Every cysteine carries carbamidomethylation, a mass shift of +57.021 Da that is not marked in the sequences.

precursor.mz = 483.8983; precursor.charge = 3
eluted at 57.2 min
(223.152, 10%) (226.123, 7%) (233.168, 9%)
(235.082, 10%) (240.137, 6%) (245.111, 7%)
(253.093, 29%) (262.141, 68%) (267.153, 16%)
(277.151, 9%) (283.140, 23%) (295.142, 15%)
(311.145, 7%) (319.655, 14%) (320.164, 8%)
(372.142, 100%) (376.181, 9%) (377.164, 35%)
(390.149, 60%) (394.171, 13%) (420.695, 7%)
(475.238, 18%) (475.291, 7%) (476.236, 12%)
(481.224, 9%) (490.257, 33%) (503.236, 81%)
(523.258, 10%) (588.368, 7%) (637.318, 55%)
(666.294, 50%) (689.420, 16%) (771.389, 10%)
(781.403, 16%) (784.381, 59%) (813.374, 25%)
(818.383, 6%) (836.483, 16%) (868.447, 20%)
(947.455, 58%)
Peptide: HDHIYFFLDDK
Estimated confidence: 99%
Not ruled out: none found
Modified residues: none
Theoretical neutral mass: 1448.6725 Da
Error: +0.4 ppm
Cleavages seen: 8 of 10
Neutral mass: 1448.673 Da
Order not shown by the fragments: H1-D2, D10-K11
Identified fragments: [(235.082, "b(2)-H2O"), (245.111, "y(2)-NH3"), (253.093, "b(2)"), (262.141, "y(2)"), (295.142, "internal-FF"), (372.142, "b(3)-H2O"), (377.164, "y(3)"), (390.149, "b(3)"), (475.238, "a(4)"), (490.257, "y(4)"), (503.236, "b(4)"), (523.258, "internal-FFLD"), (637.318, "y(5)"), (666.294, "b(5)"), (784.381, "y(6)"), (813.374, "b(6)"), (947.455, "y(7)")]

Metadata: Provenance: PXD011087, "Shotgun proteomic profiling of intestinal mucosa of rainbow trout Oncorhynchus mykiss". Sampled organism(s): Oncorhynchus mykiss. The sample: material: posterior intestinal mucosa; treatment: mock exposure (sterile tryptic soya broth); time: 3 days post exposure; extract: FASP tryptic digest. Protease used: trypsin. Instrument used: TripleTOF 5600.